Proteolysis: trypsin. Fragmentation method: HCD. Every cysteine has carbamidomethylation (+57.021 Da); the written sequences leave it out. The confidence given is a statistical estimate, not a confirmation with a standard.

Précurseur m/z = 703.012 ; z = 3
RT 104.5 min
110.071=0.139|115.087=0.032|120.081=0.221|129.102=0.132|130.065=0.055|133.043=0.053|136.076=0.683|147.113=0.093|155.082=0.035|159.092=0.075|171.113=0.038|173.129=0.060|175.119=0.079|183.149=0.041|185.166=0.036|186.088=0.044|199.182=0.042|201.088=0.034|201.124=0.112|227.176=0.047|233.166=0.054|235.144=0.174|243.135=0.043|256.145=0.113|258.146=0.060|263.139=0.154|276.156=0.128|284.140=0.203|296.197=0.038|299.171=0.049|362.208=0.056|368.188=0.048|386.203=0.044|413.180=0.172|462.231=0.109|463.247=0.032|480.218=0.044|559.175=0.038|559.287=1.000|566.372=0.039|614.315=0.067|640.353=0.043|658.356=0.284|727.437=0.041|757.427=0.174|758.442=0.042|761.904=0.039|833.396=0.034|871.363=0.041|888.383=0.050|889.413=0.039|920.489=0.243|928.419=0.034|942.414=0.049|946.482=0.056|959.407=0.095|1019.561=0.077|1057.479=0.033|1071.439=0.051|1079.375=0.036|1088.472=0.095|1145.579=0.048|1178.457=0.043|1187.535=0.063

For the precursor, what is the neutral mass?
(m/z − 1.00728) × 3 = 2106.014 Da.

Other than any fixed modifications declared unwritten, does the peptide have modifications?
No, none to report.

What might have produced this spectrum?
LGQSLDCNAEVYVVPWEK (near certain, 99%)

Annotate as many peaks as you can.
m/z 129.102: y1-H2O
m/z 133.043: C(cam) immonium
m/z 136.076: Y immonium
m/z 147.113: y1
m/z 159.092: W immonium
m/z 171.113: b2
m/z 173.129: int SL-CO
m/z 186.088: int GQ
m/z 201.088: int AE
m/z 201.124: int SL
m/z 235.144: int VY-CO
m/z 256.145: int PW-CO
m/z 258.146: y2-H2O
m/z 263.139: int VY
m/z 276.156: y2
m/z 284.140: int PW
m/z 296.197: int VVP
m/z 299.171: b3
m/z 362.208: int VYV
m/z 368.188: b4-H2O
m/z 386.203: b4
m/z 413.180: int PWE
m/z 462.231: y3
m/z 559.287: y4
m/z 614.315: b6
m/z 658.356: y5
m/z 757.427: y6
m/z 871.363: b8-NH3
m/z 888.383: b8
m/z 920.489: y7
m/z 1019.561: y8
m/z 1071.439: b10-NH3
m/z 1088.472: b10
m/z 1187.535: b11

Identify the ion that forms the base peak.
m/z 559.287 = y4; the last 4 residues (PWEK), charge 1+.

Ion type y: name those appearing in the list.
y1, y2, y3, y4, y5, y6, y7 and y8.

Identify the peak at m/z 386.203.
Ion b4 is the peak at m/z 386.203: the first 4 residues (LGQS), charge 1+.